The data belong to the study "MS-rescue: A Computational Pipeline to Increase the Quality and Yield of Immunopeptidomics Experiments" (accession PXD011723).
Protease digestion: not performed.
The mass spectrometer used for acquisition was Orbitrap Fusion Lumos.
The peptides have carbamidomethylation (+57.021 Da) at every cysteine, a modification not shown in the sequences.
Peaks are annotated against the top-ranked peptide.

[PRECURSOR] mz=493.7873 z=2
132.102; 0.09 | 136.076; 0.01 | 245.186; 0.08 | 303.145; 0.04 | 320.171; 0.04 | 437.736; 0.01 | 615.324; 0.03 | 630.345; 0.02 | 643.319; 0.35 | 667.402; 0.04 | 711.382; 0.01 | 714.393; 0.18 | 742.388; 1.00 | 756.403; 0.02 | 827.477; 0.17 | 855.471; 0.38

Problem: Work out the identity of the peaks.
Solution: y1 = 132.102 | immonium Y = 136.076 | y2 = 245.186 | b2-NH3 = 303.145 | b2 = 320.171 | a5 = 615.324 | b5 = 643.319 | y6 = 667.402 | a6 = 714.393 | b6 = 742.388 | a7 = 827.477 | b7 = 855.471

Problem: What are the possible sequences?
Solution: YRPPEVIL (confidence 95%) or YRPPDILL (confidence 5%)

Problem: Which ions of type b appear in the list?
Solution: b2, b5, b6 and b7.